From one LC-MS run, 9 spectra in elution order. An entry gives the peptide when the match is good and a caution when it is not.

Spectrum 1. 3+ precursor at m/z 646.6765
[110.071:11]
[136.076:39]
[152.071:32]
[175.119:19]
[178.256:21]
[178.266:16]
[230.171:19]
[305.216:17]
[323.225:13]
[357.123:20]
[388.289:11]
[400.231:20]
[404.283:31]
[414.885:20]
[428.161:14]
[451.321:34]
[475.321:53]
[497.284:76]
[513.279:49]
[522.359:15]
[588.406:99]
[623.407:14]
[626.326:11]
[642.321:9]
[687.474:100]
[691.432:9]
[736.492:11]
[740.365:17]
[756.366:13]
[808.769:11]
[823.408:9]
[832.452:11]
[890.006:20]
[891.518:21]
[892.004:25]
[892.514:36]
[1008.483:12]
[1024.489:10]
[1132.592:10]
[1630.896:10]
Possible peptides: {"[TMTpro]-VALVYGQM[Oxidation]NEP[Oxidation]PGAR": "tentative", "[TMTpro]-VALVYGQM[Oxidation]NEPP[Oxidation]GAR": "speculative"}
Too few site-determining ions to place the modification firmly.
Explained peaks for the leading candidate:
175.119,y1 +R
400.231,y4 +PGA
513.279,y5 +P[Oxidation]
642.321,y6 +E
756.366,y7 +N
404.283,b1 +[TMTpro]-V
475.321,b2 +A
588.406,b3 +L
687.474,b4 +V
1024.489,y10-CH4SO
136.076,Y immonium
305.216,tag ion

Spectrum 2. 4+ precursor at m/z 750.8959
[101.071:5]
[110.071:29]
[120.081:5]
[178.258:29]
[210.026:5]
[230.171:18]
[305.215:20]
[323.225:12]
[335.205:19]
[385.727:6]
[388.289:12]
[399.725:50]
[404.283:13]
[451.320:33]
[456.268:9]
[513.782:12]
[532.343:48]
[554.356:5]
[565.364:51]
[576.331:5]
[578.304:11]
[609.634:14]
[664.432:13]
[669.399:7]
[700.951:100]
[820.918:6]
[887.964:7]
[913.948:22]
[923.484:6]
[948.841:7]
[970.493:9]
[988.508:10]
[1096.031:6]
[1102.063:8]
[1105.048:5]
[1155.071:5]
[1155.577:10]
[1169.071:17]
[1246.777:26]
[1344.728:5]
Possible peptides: {"[TMTpro]-VQHELDEAEERADIAES[Dehydrated]QVNK[TMTpro]": "tentative", "[TMTpro]-VQHELDEAEERADIAE[Dehydrated]SQVNK[TMTpro]": "tentative"}
Too few site-determining ions to place the modification firmly.
Explained peaks for the leading candidate:
451.320,y1 +K[TMTpro]
565.364,y2 +N
664.432,y3 +V
887.964,y13²⁺
923.484,y14²⁺ +A
1102.063,y17²⁺ +LDE
404.283,b1 +[TMTpro]-V
532.343,b2 +Q
669.399,b3 +H
335.205,b3²⁺
399.725,b4²⁺ +E
456.268,b5²⁺ +L
513.782,b6²⁺ +D
578.304,b7²⁺ +E
820.918,b11²⁺
913.948,b13²⁺ +AD
609.634,b13³⁺
970.493,b14²⁺ +I
1105.048,b17²⁺ +AES[Dehydrated]
1169.071,b18²⁺ +Q
1096.031,b17-H2O²⁺
101.071,Q immonium
110.071,H immonium
305.215,tag ion

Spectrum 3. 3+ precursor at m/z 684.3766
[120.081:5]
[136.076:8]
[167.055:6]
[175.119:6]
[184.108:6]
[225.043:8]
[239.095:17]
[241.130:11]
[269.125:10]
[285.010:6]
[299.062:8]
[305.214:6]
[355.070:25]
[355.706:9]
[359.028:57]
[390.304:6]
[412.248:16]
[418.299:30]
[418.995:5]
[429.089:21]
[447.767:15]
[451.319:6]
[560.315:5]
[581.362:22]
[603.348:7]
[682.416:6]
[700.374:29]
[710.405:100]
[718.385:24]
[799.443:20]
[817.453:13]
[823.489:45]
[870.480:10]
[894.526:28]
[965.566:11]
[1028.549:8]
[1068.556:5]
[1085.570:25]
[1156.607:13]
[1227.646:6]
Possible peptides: unidentified

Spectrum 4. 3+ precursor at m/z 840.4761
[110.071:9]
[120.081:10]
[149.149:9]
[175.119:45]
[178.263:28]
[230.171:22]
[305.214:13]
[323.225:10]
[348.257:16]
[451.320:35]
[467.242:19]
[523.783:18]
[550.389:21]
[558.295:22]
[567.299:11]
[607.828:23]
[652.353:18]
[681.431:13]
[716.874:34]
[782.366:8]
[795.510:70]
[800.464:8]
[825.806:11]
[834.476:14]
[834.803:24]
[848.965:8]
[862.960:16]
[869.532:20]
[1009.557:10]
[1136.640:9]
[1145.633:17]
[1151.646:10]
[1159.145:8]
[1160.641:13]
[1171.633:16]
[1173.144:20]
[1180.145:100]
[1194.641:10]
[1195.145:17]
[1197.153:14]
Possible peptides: {"[TMTpro]-C[Carbamidomethyl]STELFVK[TMTpro]EPPVLITR, carrying a sodium ion in place of a proton (+21.982 Da) at an undetermined site": "speculative"}
Explained peaks:
175.119,y1 +R
795.510,y7
869.532,y12²⁺
782.366,b4
862.960,b9²⁺
1009.557,b12²⁺ +PPV
681.431,y6-NH3
834.476,precursor-H2O³⁺
834.803,precursor-NH3³⁺
120.081,F immonium
305.214,tag ion

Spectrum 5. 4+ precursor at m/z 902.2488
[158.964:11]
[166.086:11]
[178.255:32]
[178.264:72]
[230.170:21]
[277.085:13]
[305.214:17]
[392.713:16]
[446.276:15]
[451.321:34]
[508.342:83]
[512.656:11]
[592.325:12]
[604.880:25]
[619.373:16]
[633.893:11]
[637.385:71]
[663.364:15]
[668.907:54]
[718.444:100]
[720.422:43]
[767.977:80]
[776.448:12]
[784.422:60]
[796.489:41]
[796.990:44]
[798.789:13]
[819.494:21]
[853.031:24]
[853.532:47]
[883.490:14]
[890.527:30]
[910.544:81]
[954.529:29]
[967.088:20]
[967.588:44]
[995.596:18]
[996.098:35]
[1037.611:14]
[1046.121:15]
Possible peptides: {"[TMTpro]-ASEAIK[TMTpro]GAVVGIDLGTTNSC[Carbamidomethyl]VAVM[Oxidation]EGK[TMTpro]": "firm"}
Elemental formula: C136[13C]21H268N34[15N]6O50S2
Theoretical neutral mass: 3604.9626 Da
Precursor error: +1.0 ppm
Peptide ends: one end was not made by the enzyme
Explained peaks:
451.321,y1 +K[TMTpro]
508.342,y2 +G
637.385,y3 +E
784.422,y4 +M[Oxidation]
392.713,y4²⁺
883.490,y5 +V
954.529,y6 +A
592.325,b3 +[TMTpro]-ASE
663.364,b4 +A
776.448,b5 +I
604.880,b6²⁺ +K[TMTpro]
668.907,b8²⁺ +GA
718.444,b9²⁺ +V
767.977,b10²⁺ +V
796.489,b11²⁺ +G
853.031,b12²⁺ +I
910.544,b13²⁺ +D
967.088,b14²⁺ +L
995.596,b15²⁺ +G
1046.121,b16²⁺ +T
619.373,y3-H2O
720.422,y4-CH4SO
819.494,y5-CH4SO
890.527,y6-CH4SO
1037.611,b16-NH3²⁺
277.085,int(M[Oxidation]E)
305.214,tag ion
796.990,b11²⁺ M+1
853.532,b12²⁺ M+1
967.588,b14²⁺ M+1
996.098,b15²⁺ M+1

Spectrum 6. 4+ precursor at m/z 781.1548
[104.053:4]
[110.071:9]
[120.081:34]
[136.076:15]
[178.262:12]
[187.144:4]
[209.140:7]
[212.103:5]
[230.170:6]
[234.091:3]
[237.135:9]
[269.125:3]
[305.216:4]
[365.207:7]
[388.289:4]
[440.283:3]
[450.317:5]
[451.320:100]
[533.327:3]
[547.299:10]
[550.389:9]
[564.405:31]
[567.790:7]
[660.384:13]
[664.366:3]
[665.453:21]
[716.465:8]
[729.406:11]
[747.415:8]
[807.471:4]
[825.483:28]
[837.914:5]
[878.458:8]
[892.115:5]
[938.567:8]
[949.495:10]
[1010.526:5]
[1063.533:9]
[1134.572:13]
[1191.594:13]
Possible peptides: {"HVGPGVLSMANAGPNTNGSQFFIC[Carbamidomethyl]TIK[TMTpro]": "firm"}
Elemental formula: C131[13C]7H218N36[15N]2O40S2
Theoretical neutral mass: 3120.5810 Da
Precursor error: +2.9 ppm
Explained peaks:
451.320,y1 +K[TMTpro]
564.405,y2 +I
665.453,y3 +T
825.483,y4 +C[Carbamidomethyl]
938.567,y5 +I
237.135,b2 +HV
547.299,b6
660.384,b7 +L
747.415,b8 +S
878.458,b9 +M
949.495,b10 +A
1063.533,b11 +N
1134.572,b12 +A
567.790,b12²⁺
1191.594,b13 +G
807.471,y4-H2O
729.406,b8-H2O
365.207,b8-H2O²⁺
209.140,a2
212.103,int(PN)
269.125,int(GPN)
104.053,M immonium
110.071,H immonium
120.081,F immonium
305.216,tag ion

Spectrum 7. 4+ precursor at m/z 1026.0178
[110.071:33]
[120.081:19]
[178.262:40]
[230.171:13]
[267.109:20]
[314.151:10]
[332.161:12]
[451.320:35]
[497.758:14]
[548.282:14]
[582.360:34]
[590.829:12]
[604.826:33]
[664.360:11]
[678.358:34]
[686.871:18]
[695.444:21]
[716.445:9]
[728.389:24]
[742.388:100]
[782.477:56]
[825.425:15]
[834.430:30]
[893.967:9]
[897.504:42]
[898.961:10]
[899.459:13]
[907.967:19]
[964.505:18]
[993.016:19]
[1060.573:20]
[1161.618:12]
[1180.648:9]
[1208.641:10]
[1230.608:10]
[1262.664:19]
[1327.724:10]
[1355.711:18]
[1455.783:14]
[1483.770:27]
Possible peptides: {"[TMTpro]-FRC[Carbamidomethyl]PETLFQPSFIGMESAGIHETTYN[Deamidated]SIMK[TMTpro]": "firm"}
Elemental formula: C171[13C]14H284N40[15N]4O54S3
Theoretical neutral mass: 4100.0343 Da
Precursor error: +1.9 ppm
Explained peaks:
451.320,y1 +K[TMTpro]
582.360,y2 +M
695.444,y3 +I
782.477,y4 +S
897.504,y5 +N[Deamidated]
1060.573,y6 +Y
1161.618,y7 +T
1262.664,y8 +T
497.758,b5²⁺
548.282,b6²⁺ +T
1208.641,b7 +L
604.826,b7²⁺
1355.711,b8 +F
678.358,b8²⁺
1483.770,b9 +Q
742.388,b9²⁺
834.430,b11²⁺ +PS
907.967,b12²⁺ +F
964.505,b13²⁺ +I
993.016,b14²⁺ +G
1230.608,b19²⁺
825.425,b11-H2O²⁺
898.961,b12-H2O²⁺
899.459,b12-NH3²⁺
1180.648,a7
1327.724,a8
1455.783,a9
267.109,int(HE)
314.151,int(PSF-H2O)
332.161,int(PSF)
110.071,H immonium
120.081,F immonium

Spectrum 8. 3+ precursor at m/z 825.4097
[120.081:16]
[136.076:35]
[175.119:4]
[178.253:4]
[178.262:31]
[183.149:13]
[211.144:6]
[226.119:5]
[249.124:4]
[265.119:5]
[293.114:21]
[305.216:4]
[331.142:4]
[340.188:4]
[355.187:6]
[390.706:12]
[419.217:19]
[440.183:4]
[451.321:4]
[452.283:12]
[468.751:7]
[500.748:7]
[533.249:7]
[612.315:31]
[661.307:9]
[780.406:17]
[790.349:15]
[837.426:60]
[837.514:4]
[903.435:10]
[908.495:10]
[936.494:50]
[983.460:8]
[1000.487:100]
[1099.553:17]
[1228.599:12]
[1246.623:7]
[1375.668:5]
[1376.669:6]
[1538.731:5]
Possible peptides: {"[TMTpro]-FC[Carbamidomethyl]PAGVYEFVPLEQGD[Dehydrated]GFR": "good"}
Elemental formula: C109[13C]7H165N25[15N]2O31S
Theoretical neutral mass: 2473.2061 Da
Precursor error: +0.5 ppm
Explained peaks:
175.119,y1 +R
533.249,y5
661.307,y6 +Q
790.349,y7 +E
903.435,y8 +L
1000.487,y9 +P
500.748,y9²⁺
1246.623,y11 +FV
1538.731,y13 +YE
452.283,b1 +[TMTpro]-F
612.315,b2 +C[Carbamidomethyl]
780.406,b4 +PA
837.426,b5 +G
936.494,b6 +V
1099.553,b7 +Y
1228.599,b8 +E
1375.668,b9 +F
983.460,y9-NH3
908.495,a6
183.149,int(PL-CO)
211.144,int(PL)
226.119,int(PAG)
265.119,int(YE-CO)
293.114,int(YE)
340.188,int(PLE)
440.183,int(YEF)
120.081,F immonium
136.076,Y immonium
305.216,tag ion
1376.669,b9 M+1

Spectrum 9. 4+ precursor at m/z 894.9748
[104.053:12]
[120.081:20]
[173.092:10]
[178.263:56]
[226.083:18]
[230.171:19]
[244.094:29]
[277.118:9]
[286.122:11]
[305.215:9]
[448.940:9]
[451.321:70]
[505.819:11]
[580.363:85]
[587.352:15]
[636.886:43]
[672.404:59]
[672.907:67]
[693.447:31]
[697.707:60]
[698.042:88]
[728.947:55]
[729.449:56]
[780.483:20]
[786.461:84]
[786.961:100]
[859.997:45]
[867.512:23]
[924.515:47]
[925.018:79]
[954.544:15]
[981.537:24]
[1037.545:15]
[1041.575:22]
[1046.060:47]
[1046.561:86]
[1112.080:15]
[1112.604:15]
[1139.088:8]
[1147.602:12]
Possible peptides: {"[TMTpro]-K[TMTpro]LC[Carbamidomethyl]YVALDFENEMATAASSSSLEK[TMTpro]": "firm"}
Elemental formula: C138[13C]21H257N31[15N]6O50S2
Theoretical neutral mass: 3575.8673 Da
Precursor error: +0.8 ppm
Peptide ends: one end was not made by the enzyme
Explained peaks:
451.321,y1 +K[TMTpro]
580.363,y2 +E
693.447,y3 +L
780.483,y4 +S
867.512,y5 +S
954.544,y6 +S
1041.575,y7 +S
1112.604,y8 +A
505.819,b3²⁺ +[TMTpro]-K[TMTpro]LC[Carbamidomethyl]
587.352,b4²⁺ +Y
636.886,b5²⁺ +V
672.404,b6²⁺ +A
728.947,b7²⁺ +L
786.461,b8²⁺ +D
859.997,b9²⁺ +F
924.515,b10²⁺ +E
981.537,b11²⁺ +N
1046.060,b12²⁺ +E
1037.545,b12-NH3²⁺
173.092,int(AT)
226.083,int(EN-H2O)
244.094,int(EN)
277.118,int(FE)
104.053,M immonium
120.081,F immonium
305.215,tag ion
672.907,b6²⁺ M+1
729.449,b7²⁺ M+1
786.961,b8²⁺ M+1
925.018,b10²⁺ M+1
1046.561,b12²⁺ M+1

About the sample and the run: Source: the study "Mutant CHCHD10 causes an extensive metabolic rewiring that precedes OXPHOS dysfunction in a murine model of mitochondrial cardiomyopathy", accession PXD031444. Taxonomy: Mus musculus. Proteins were digested with trypsin. Acquired on Orbitrap Fusion Lumos with HCD.